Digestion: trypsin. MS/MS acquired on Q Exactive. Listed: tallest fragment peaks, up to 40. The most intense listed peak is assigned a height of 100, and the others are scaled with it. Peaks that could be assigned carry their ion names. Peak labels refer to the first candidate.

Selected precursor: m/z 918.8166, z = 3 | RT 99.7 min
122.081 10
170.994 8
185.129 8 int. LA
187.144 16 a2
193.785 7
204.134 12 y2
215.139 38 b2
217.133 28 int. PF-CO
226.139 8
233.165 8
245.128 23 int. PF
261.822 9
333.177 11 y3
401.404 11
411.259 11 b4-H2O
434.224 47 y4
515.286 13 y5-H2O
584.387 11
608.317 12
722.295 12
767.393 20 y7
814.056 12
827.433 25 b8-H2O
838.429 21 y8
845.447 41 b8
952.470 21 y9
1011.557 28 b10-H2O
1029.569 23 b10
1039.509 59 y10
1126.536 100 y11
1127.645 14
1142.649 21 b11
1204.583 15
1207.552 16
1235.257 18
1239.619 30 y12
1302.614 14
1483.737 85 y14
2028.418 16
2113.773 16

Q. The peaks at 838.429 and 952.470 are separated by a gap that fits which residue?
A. Observed 114.041, residue mass 114.043, matched to asparagine (N).

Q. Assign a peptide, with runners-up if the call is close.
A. TLLTEGMVLAIEPFISSNASFVTEGK (99%)

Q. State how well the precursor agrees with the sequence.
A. theoretical_mz=918.8139; error=+3.0 ppm.

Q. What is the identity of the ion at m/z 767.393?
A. The signal at m/z 767.393 is annotated y7: the last 7 residues (SFVTEGK), charge 1+.